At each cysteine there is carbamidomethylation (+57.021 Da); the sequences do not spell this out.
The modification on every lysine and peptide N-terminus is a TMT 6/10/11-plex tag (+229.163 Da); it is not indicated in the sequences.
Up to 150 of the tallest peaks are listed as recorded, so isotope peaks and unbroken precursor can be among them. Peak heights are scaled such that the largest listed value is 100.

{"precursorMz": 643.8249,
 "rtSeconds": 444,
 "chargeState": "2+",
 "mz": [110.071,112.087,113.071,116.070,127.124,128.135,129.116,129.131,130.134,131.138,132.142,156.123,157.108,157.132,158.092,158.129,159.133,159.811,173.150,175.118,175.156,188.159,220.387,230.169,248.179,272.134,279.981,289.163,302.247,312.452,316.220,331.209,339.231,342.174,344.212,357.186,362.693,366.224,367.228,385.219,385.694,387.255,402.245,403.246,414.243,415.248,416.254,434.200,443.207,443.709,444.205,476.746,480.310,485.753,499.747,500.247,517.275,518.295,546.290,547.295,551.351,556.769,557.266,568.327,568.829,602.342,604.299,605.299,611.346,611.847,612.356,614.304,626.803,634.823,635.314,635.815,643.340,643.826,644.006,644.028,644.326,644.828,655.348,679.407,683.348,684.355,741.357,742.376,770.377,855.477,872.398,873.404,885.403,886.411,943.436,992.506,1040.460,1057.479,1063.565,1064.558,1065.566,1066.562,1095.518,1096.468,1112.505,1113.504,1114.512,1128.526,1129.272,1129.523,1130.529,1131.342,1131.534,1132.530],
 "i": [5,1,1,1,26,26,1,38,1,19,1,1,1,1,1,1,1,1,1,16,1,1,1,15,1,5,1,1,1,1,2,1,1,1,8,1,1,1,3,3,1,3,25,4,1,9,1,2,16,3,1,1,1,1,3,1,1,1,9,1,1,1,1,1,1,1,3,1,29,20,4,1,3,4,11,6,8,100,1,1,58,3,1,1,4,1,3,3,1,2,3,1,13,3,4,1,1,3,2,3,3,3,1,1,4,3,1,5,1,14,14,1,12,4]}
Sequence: NAMHSDLNR, probability 0.99
Modified residues: only the fixed ones
Calculated monoisotopic mass: 1285.6400 Da
Mass error: -3.7 ppm
Share of listed intensity explained: 73%
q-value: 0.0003
Stretches of unproven order: none
Annotated peaks:
* 110.071 = imm. H
* 112.087 = imm. R-NH3
* 127.124 = tag reporter
* 128.135 = tag reporter
* 129.131 = tag reporter
* 130.134 = tag reporter
* 131.138 = tag reporter
* 132.142 = tag reporter iso1
* 157.108 = y1-H2O
* 158.092 = y1-NH3
* 175.118 = y1
* 230.169 = tag ion
* 272.134 = y2-NH3
* 289.163 = y2
* 316.220 = a1
* 342.174 = b4++
* 344.212 = b1
* 385.219 = y3-NH3
* 385.694 = b5++
* 387.255 = a2
* 402.245 = y3
* 403.246 = y3 iso1
* 415.248 = b2
* 416.254 = b2 iso1
* 434.200 = b6-H2O++
* 443.207 = b6++
* 443.709 = b6++ iso1
* 499.747 = b7++
* 500.247 = b7++ iso1
* 517.275 = y4
* 518.295 = a3
* 546.290 = b3
* 547.295 = b3 iso1
* 556.769 = b8++
* 557.266 = b8++ iso1
* 604.299 = y5
* 605.299 = y5 iso1
* 634.823 = parent-H2O++
* 635.314 = parent-NH3++
* 635.815 = parent-NH3++ iso1
* 643.826 = parent++
* 644.326 = parent++ iso1
* 644.828 = parent++ iso2
* 655.348 = a4
* 683.348 = b4
* 684.355 = b4 iso1
* 741.357 = y6
* 770.377 = b5
* 872.398 = y7
* 873.404 = y7 iso1
* 885.403 = b6
* 886.411 = b6 iso1
* 943.436 = y8
* 1095.518 = b8-NH3

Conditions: Material from Qipengyuania flava was analysed. The sample: strain: 21-3; genome: CP032228; material: cells; genotype: wild type; medium: 2216E marine broth in artificial seawater. Digestion was done with trypsin. Tandem mass spectra were obtained on Q Exactive Plus by means of HCD fragmentation.